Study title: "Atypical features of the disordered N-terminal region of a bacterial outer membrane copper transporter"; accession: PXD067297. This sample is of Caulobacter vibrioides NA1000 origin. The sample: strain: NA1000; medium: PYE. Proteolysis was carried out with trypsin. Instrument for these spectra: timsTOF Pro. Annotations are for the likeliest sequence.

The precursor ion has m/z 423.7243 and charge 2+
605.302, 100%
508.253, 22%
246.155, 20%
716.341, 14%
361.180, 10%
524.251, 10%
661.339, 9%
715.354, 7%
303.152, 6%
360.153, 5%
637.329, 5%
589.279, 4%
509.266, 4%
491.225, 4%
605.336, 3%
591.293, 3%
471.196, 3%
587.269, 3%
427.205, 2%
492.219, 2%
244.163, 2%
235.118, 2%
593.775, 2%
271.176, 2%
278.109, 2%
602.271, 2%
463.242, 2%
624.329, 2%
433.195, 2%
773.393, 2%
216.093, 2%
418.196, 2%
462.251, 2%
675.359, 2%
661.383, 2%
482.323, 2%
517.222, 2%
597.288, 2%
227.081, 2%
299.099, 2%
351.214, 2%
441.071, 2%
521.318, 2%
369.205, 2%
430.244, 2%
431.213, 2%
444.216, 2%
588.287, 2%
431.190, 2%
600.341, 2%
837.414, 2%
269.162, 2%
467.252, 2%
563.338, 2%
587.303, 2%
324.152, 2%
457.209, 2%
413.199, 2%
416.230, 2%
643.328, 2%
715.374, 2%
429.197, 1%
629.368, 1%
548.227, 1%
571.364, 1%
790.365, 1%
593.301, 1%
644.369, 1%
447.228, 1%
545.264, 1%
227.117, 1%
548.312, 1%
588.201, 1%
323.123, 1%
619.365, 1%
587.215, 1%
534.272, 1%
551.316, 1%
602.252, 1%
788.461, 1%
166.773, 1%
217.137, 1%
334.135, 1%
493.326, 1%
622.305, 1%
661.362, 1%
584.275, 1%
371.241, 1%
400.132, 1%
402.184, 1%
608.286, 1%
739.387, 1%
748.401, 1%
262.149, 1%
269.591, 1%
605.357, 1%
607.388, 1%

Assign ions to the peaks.
mz,ion
246.16,y2
361.18,y3
508.25,y4
605.30,y5
303.15,y5(2+)
491.23,y4-17
587.30,y5-18
588.29,y5-17
715.35,y6-18
716.34,y6-17
584.28,b5-17
360.15,int. PFD
431.19,int. PFDA

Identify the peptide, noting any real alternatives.
LQPFDAR - 95%

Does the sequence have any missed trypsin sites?
There are none.

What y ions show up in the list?
y2, y3, y4 and y5.